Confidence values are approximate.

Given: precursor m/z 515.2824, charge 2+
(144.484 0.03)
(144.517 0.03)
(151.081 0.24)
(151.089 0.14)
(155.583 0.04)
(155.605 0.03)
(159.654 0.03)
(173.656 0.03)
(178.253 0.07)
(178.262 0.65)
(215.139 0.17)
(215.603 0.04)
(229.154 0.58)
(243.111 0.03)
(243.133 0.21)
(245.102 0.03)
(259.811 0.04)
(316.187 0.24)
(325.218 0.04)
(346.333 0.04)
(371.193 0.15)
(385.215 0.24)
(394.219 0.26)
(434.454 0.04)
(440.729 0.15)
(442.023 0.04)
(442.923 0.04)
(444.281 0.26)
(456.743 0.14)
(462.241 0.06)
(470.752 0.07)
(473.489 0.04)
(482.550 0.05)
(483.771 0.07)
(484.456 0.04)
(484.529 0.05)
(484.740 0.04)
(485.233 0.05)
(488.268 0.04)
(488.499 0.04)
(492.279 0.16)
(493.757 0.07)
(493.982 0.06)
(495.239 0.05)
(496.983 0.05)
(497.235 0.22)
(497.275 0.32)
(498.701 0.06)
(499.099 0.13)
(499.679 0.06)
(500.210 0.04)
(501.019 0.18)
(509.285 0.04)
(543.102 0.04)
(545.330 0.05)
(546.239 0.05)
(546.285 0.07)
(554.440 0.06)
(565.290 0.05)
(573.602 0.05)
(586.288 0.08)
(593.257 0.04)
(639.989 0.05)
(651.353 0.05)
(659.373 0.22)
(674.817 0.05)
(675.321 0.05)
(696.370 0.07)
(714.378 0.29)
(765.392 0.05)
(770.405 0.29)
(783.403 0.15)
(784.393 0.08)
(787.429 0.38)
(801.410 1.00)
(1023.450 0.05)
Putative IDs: {"IEQNTKSPL": 0.99}
Mods: none
Monoisotopic mass: 1028.5502 Da
Mass error: +0.0 ppm
Share of listed intensity explained: 52%
Cleavages seen: 6 of 8
Taxon: Homo sapiens
Precursor neutral mass: 1028.550 Da
Order taken from the database: I1-E2, P8-L9
Peak labels: 215.139 a2; 229.154 y2; 243.111 int QN; 243.133 b2; 316.187 y3; 371.193 b3; 385.215 y7-H2O^2; 394.219 y7^2; 440.729 b8-H2O^2; 444.281 y4; 485.233 b4; 545.330 y5; 586.288 b5; 659.373 y6; 696.370 b6-H2O; 714.378 b6; 770.405 y7-NH3; 783.403 b7-H2O; 787.429 y7; 801.410 b7

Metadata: In terms of species, the sample is from Homo sapiens. Conditions of this sample: material: brain tumor tissue; clinical group: medulloblastoma; extract: HLA class I immunoprecipitation (W6/32). Data were acquired on peptides that had not been treated with a protease. Instrument: Orbitrap Fusion Lumos, CID.